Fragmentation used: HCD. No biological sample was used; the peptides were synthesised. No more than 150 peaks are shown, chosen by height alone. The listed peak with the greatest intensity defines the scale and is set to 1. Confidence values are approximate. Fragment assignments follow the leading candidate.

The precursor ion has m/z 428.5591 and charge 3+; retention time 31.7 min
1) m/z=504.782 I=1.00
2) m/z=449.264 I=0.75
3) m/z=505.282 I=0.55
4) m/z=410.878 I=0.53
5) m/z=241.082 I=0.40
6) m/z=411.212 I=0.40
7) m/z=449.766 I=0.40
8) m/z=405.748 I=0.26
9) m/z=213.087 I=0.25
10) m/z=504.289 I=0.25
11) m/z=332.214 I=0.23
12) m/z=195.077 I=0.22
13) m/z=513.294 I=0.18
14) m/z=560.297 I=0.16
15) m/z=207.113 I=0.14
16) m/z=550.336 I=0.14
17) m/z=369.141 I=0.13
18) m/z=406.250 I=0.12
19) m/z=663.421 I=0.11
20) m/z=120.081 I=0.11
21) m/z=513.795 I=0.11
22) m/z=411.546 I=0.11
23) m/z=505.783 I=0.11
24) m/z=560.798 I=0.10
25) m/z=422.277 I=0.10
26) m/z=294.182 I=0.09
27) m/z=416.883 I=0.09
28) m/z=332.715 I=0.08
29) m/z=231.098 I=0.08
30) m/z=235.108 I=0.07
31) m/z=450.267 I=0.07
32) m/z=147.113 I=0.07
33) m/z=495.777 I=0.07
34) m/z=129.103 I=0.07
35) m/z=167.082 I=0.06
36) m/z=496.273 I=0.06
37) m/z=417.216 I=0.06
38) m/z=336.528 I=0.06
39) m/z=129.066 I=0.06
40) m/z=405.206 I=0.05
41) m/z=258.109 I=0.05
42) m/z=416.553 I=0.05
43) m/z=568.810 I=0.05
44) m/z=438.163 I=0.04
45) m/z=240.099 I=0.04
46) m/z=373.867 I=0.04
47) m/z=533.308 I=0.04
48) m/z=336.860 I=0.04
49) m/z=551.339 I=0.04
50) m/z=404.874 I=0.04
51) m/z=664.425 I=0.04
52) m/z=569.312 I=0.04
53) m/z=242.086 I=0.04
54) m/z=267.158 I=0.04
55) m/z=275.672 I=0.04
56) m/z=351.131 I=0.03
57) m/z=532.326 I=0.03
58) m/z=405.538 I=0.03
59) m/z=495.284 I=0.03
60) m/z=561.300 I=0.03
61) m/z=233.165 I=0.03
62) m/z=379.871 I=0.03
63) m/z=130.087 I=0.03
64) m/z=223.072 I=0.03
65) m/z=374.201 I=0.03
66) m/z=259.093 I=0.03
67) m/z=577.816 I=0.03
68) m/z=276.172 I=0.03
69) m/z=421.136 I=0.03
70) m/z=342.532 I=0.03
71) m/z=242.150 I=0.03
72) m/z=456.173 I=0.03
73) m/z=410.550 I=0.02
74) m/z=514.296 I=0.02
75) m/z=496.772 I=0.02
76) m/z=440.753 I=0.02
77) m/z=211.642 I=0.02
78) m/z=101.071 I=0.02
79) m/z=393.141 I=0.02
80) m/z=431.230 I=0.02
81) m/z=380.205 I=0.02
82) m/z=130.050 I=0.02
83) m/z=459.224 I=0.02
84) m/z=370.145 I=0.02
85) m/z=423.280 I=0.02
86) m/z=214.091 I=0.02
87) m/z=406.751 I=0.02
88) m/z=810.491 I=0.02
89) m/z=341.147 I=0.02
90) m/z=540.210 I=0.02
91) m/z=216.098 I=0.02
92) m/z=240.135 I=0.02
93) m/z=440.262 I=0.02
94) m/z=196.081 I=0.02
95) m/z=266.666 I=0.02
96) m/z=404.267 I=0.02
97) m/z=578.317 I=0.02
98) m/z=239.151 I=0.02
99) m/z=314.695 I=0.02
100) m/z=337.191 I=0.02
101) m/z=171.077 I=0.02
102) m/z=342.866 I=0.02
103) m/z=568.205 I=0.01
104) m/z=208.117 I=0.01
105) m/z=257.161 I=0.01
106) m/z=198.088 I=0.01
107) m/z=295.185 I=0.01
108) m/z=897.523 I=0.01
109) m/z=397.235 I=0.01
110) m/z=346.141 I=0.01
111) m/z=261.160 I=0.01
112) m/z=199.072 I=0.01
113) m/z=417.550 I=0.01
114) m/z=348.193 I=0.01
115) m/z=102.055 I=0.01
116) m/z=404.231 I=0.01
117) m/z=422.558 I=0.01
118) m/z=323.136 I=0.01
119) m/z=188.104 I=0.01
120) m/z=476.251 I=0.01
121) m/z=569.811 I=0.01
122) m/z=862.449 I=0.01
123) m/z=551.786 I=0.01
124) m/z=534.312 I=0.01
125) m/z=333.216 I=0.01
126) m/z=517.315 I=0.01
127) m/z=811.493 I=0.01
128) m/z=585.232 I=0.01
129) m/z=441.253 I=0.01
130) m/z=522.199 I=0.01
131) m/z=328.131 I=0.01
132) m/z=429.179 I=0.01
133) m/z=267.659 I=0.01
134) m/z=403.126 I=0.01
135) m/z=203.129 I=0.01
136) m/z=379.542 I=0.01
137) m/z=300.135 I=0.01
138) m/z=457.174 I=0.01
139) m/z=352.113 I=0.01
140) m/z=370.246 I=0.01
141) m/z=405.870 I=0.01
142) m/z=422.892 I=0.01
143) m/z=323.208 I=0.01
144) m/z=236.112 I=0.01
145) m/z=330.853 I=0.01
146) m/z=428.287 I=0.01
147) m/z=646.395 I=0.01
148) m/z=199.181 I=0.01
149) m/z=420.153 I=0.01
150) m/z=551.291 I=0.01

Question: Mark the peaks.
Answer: 147.113 is y1 +K | 294.182 is y2 +F | 422.277 is y3 +K | 211.642 is y3²⁺ | 550.336 is y4 +Q | 275.672 is y4²⁺ | 663.421 is y5 +L | 332.214 is y5²⁺ | 810.491 is y6 +F | 405.748 is y6²⁺ | 897.523 is y7 +S | 449.264 is y7²⁺ | 513.294 is y8²⁺ +Q | 342.532 is y8³⁺ | 577.816 is y9²⁺ +E | 259.093 is b2 +EE | 129.103 is y1-H2O | 130.087 is y1-NH3 | 276.172 is y2-H2O | 404.267 is y3-H2O | 203.129 is y3-NH3²⁺ | 532.326 is y4-H2O | 533.308 is y4-NH3 | 267.158 is y4-NH3²⁺ | 646.395 is y5-NH3 | 397.235 is y6-NH3²⁺ | 440.262 is y7-H2O²⁺ | 440.753 is y7-NH3²⁺ | 504.289 is y8-H2O²⁺ | 504.782 is y8-NH3²⁺ | 568.810 is y9-H2O²⁺ | 241.082 is b2-H2O | 369.141 is b3-H2O | 456.173 is b4-H2O | 102.055 is a1 | 231.098 is a2 | 422.558 is precursor-H2O³⁺ | 188.104 is int(QS-CO) | 198.088 is int(QS-H2O) | 207.113 is int(SF-CO) | 216.098 is int(QS) | 233.165 is int(FL-CO) | 235.108 is int(SF) | 240.099 is int(EQ-H2O) | 242.150 is int(LQ) | 257.161 is int(QK) | 258.109 is int(EQ) | 261.160 is int(FL) | 348.193 is int(SFL) | 370.246 is int(LQK) | 404.231 is int(QKF) | 476.251 is int(QSFL) | 517.315 is int(FLQK) | 101.071 is imm(Q) | 120.081 is imm(F) | 208.117 is int(SF-CO) 13C | 236.112 is int(SF) 13C | 242.086 is b2-H2O 13C | 267.659 is y4-NH3²⁺ 13C | 295.185 is y2 13C | 332.715 is y5²⁺ 13C | 333.216 is y5²⁺ 13C2 | 342.866 is y8³⁺ 13C | 370.145 is b3-H2O 13C | 406.250 is y6²⁺ 13C | 406.751 is y6²⁺ 13C2 | 422.892 is precursor-H2O³⁺ 13C | 423.280 is y3 13C | 441.253 is y7-NH3²⁺ 13C | 449.766 is y7²⁺ 13C | 450.267 is y7²⁺ 13C2 | 457.174 is b4-H2O 13C | 505.282 is y8-NH3²⁺ 13C | 505.783 is y8-NH3²⁺ 13C2 | 513.795 is y8²⁺ 13C | 514.296 is y8²⁺ 13C2 | 534.312 is y4-NH3 13C | 551.339 is y4 13C | 569.312 is y9-H2O²⁺ 13C | 569.811 is y9-H2O²⁺ 13C2 | 578.317 is y9²⁺ 13C | 664.425 is y5 13C | 811.493 is y6 13C

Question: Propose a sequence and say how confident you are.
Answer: EEQSFLQKFK
Conf.: 99%